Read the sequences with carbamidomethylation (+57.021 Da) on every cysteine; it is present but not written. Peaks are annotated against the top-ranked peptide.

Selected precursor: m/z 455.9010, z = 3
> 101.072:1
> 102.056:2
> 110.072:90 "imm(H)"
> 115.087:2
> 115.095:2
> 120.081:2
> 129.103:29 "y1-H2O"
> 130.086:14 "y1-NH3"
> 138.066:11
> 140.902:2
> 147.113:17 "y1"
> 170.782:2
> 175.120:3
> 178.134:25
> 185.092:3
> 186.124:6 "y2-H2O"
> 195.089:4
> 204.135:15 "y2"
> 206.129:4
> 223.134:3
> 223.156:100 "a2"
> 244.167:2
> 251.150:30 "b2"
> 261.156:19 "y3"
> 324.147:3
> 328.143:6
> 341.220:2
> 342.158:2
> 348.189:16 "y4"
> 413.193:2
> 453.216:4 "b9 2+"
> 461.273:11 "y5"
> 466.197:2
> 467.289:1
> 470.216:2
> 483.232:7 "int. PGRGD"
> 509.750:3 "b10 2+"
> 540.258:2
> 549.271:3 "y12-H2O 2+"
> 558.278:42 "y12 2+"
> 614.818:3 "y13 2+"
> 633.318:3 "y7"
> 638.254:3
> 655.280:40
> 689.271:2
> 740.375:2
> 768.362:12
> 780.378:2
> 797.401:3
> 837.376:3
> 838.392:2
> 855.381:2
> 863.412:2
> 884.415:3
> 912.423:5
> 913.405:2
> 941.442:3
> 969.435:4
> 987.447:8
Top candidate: HIPGRGDGDISGGK
How sure: near certain, 99%
Modified residues: none; Chemical formula: C56H92N20O20; Calculated monoisotopic mass: 1364.6797 Da

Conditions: Species of origin: Neurospora crassa. Sample conditions: strain: FGSC 2489; genotype: wild type; medium: Vogel's salts, pre-grown on 2% sucrose; treatment: D-xylose; dose: 2 mM; time: 2 minute. Proteins were subjected to digestion with trypsin. Data acquired on Q Exactive.